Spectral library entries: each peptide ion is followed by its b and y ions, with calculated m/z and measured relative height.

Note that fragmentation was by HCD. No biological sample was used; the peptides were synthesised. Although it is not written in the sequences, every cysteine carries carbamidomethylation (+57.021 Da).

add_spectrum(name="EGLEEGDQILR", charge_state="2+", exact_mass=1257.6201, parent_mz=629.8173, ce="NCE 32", mz_values=[175.119, 187.071, 288.203, 300.155, 401.287, 429.198, 529.346, 644.373, 701.394, 830.437, 959.479, 1072.563, 1129.585], intensity_values=[288, 337, 234, 161, 144, 56, 272, 122, 999, 862, 650, 48, 33], annotation=["y1", "b2", "y2", "b3", "y3", "b4", "y4", "y5", "y6", "y7", "y8", "y9", "y10"])

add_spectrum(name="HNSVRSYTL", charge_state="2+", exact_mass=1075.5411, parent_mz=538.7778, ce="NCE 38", mz_values=[132.102, 233.150, 252.109, 297.659, 339.141, 422.707, 473.230, 639.346, 738.414, 825.446, 939.489], intensity_values=[74, 90, 279, 40, 32, 41, 35, 66, 53, 492, 999], annotation=["y1", "y2", "b2", "b5^2", "b3", "b7^2", "b8^2", "y5", "y6", "y7", "y8"])

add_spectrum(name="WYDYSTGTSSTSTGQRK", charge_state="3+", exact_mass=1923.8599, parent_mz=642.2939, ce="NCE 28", mz_values=[147.113, 303.214, 350.150, 389.214, 432.730, 465.177, 476.246, 488.294, 526.770, 555.281, 589.342, 605.805, 649.321, 676.374, 730.852, 777.421, 788.366, 864.453, 869.898, 889.884, 951.485, 1052.533, 1109.555, 1297.634], intensity_values=[29, 9, 65, 9, 15, 63, 30, 51, 31, 160, 47, 193, 371, 89, 350, 45, 999, 71, 477, 36, 82, 28, 61, 27], annotation=["y1", "y2", "b2", "y7^2", "y8^2", "b3", "y9^2", "y4", "y10^2", "y11^2", "y5", "y12^2", "y13^2", "y6", "y14^2", "y7", "y15^2", "y8", "y16^2", "b16^2", "y9", "y10", "y11", "y13"])

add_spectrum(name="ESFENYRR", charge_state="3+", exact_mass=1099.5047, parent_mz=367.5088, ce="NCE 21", mz_values=[166.114, 175.119, 217.082, 247.645, 304.667, 369.188, 442.722, 486.238, 494.283], intensity_values=[2, 20, 7, 50, 359, 999, 998, 260, 1], annotation=["y2^2", "y1", "b2", "y3^2", "y4^2", "y5^2", "y6^2", "y7^2", "y3"])

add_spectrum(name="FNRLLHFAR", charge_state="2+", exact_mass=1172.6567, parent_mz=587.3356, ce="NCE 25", mz_values=[175.119, 246.156, 391.227, 393.224, 418.220, 456.780, 464.761, 500.280, 513.801, 530.283, 643.367, 644.388, 756.452, 781.447, 928.515, 999.552], intensity_values=[999, 111, 115, 120, 355, 84, 120, 143, 92, 187, 174, 221, 499, 205, 81, 725], annotation=["y1", "y2", "b6^2", "y3", "b3", "y7^2", "b7^2", "b8^2", "y8^2", "y4", "y5", "b5", "y6", "b6", "b7", "b8"])

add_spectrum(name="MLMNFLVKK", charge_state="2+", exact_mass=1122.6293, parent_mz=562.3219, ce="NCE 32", mz_values=[147.113, 245.132, 275.208, 374.276, 374.739, 376.172, 440.260, 487.360, 490.215, 496.802, 634.429, 637.284, 748.472, 750.368, 849.436, 879.512, 977.531, 992.596], intensity_values=[173, 658, 315, 163, 19, 30, 164, 119, 30, 246, 148, 36, 404, 16, 7, 999, 5, 277], annotation=["y1", "b2", "y2", "y3", "y6^2", "b3", "y7^2", "y4", "b4", "y8^2", "y5", "b5", "y6", "b6", "b7", "y7", "b8", "y8"])

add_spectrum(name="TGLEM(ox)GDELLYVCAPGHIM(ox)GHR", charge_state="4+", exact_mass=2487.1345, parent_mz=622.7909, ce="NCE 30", mz_values=[175.119, 272.160, 369.199, 383.693, 384.511, 412.203, 417.534, 460.730, 496.248, 516.235, 548.238, 576.263, 625.798, 629.319, 707.329, 720.287, 763.871, 766.378, 823.399, 849.329, 920.452, 962.414, 991.489, 1075.498, 1151.520, 1238.561], intensity_values=[98, 21, 28, 68, 33, 31, 119, 757, 351, 68, 26, 999, 518, 67, 576, 59, 94, 24, 34, 320, 359, 387, 58, 211, 30, 30], annotation=["y1", "b3", "y3", "y6^2", "y10^3", "y7^2", "y11^3", "y8^2", "y9^2", "y4", "b5", "y10^2", "y11^2", "y5", "y12^2", "b7", "y13^2", "y6", "y7", "b8", "y8", "b9", "y9", "b10", "y10", "b11"])

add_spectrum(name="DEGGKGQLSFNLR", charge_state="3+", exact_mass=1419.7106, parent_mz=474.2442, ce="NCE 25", mz_values=[175.119, 201.627, 245.077, 275.161, 288.203, 302.098, 318.677, 336.651, 359.120, 375.219, 393.193, 402.246, 436.709, 531.806, 544.236, 549.314, 560.317, 588.828, 636.346, 653.349, 672.295, 749.430, 785.379, 872.411, 877.489, 934.510], intensity_values=[14, 1, 219, 21, 15, 9, 28, 16, 2, 10, 13, 78, 14, 24, 2, 157, 50, 999, 188, 19, 64, 37, 18, 4, 7, 33], annotation=["y1", "y3^2", "b2", "y4^2", "y2", "b3", "y5^2", "b7^2", "b4", "y6^2", "b8^2", "y3", "b9^2", "y9^2", "b6", "y4", "y10^2", "y11^2", "y5", "y12^2", "b7", "y6", "b8", "b9", "y7", "y8"])

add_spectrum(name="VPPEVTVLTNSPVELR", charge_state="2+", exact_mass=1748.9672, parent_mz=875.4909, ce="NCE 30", mz_values=[175.119, 197.128, 288.203, 294.181, 417.246, 423.224, 516.314, 522.292, 613.367, 623.340, 700.399, 722.408, 777.430, 814.442, 825.957, 835.492, 915.489, 936.540, 1028.573, 1050.583, 1127.642, 1137.615, 1228.690, 1327.758, 1456.801, 1553.853, 1650.906], intensity_values=[26, 172, 50, 10, 10, 147, 2, 66, 36, 53, 40, 43, 46, 56, 999, 27, 127, 3, 146, 2, 59, 3, 128, 42, 19, 260, 3], annotation=["y1", "b2", "y2", "b3", "y3", "b4", "y4", "b5", "y5", "b6", "y6", "b7", "y14^2", "y7", "y15^2", "b8", "y8", "b9", "y9", "b10", "y10", "b11", "y11", "y12", "y13", "y14", "y15"])

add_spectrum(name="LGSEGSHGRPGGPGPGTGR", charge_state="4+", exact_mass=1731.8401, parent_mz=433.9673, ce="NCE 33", mz_values=[171.113, 175.119, 244.135, 321.172, 333.188, 390.210, 401.543, 426.720, 430.553, 449.561, 487.262, 492.575, 504.770, 521.585, 533.281, 540.593, 544.284, 546.763, 601.810, 623.800, 645.327, 673.837, 738.359, 755.379, 852.432], intensity_values=[50, 27, 56, 15, 19, 63, 92, 27, 57, 186, 81, 92, 25, 290, 319, 999, 62, 16, 260, 40, 110, 297, 77, 24, 27], annotation=["b2", "y1", "y5^2", "y7^2", "y3", "y4", "y13^3", "y10^2", "y14^3", "y15^3", "y5", "y16^3", "y11^2", "y17^3", "y12^2", "y18^3", "y6", "b12^2", "y13^2", "b14^2", "y14^2", "y15^2", "y16^2", "y9", "y10"])

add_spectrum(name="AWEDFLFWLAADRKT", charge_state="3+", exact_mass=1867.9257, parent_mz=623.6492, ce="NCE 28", mz_values=[120.066, 258.124, 387.166, 404.262, 480.767, 519.289, 554.301, 590.326, 610.843, 661.363, 684.377, 741.891, 774.447, 806.412, 899.452, 960.526, 1107.595], intensity_values=[34, 482, 27, 60, 33, 36, 87, 87, 76, 200, 146, 426, 150, 999, 28, 134, 82], annotation=["y1", "b2", "b3", "y3", "y8^2", "y4", "y9^2", "y5", "y10^2", "y6", "y11^2", "y12^2", "y7", "y13^2", "y14^2", "y8", "y9"])

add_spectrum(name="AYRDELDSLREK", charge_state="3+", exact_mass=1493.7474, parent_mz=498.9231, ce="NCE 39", mz_values=[147.113, 235.108, 253.622, 273.174, 276.155, 316.690, 318.143, 374.203, 391.209, 430.745, 432.198, 432.257, 506.236, 545.341, 610.307, 630.831, 632.373, 635.278, 674.828, 712.362, 747.400, 860.484, 863.389, 950.421, 989.526, 1104.553], intensity_values=[63, 55, 29, 20, 33, 206, 35, 34, 80, 7, 9, 184, 357, 215, 71, 68, 666, 999, 21, 148, 582, 51, 231, 41, 7, 17], annotation=["y1", "b2", "b4^2", "y4^2", "y2", "y5^2", "b5^2", "y6^2", "b3", "y7^2", "b7^2", "y3", "b4", "y4", "b10^2", "y10^2", "y5", "b5", "b11^2", "y11^2", "y6", "y7", "b7", "b8", "y8", "y9"])